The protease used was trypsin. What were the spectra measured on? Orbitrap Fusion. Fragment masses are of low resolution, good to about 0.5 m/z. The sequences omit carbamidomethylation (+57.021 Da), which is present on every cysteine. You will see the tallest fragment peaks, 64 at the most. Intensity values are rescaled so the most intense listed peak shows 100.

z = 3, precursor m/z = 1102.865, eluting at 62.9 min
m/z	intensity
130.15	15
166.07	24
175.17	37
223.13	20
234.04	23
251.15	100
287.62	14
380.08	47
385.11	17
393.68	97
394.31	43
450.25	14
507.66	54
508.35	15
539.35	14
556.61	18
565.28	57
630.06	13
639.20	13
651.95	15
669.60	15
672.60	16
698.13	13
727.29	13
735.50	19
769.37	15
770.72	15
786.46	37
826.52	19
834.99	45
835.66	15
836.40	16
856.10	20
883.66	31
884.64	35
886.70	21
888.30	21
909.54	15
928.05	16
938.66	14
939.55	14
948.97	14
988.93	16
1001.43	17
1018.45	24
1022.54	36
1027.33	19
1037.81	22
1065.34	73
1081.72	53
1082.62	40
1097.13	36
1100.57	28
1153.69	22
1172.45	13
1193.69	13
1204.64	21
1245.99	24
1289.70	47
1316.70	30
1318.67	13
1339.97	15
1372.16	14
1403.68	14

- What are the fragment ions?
  166.07 = y2^2+ | 175.17 = y1 | 223.13 = a2 or y3^2+ | 251.15 = b2 | 380.08 = b3 | 393.68 = y6^2+ | 565.28 = b5 | 672.60 = y11^2+ | 769.37 = y6-NH3 or y21^3+ | 770.72 = b15^2+ | 786.46 = y6 | 834.99 = y14^2+ | 884.64 = y15^2+ | 948.97 = y16^2+ | 1001.43 = b9 | 1027.33 = y18^2+ | 1065.34 = y29^3+ | 1097.13 = precursor-H2O^3+ | 1100.57 = b10 | 1153.69 = y21^2+ | 1372.16 = y25^2+

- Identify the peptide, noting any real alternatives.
  LHEGQTSM[Oxidation]TVPGGVEVPVEVDDIDHFGNRR [0.99]

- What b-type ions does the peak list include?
  b2, b3, b5, b9, b10 and b15.

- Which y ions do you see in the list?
  y1, y2, y6, y11, y14, y15, y16, y18, y21, y25 and y29.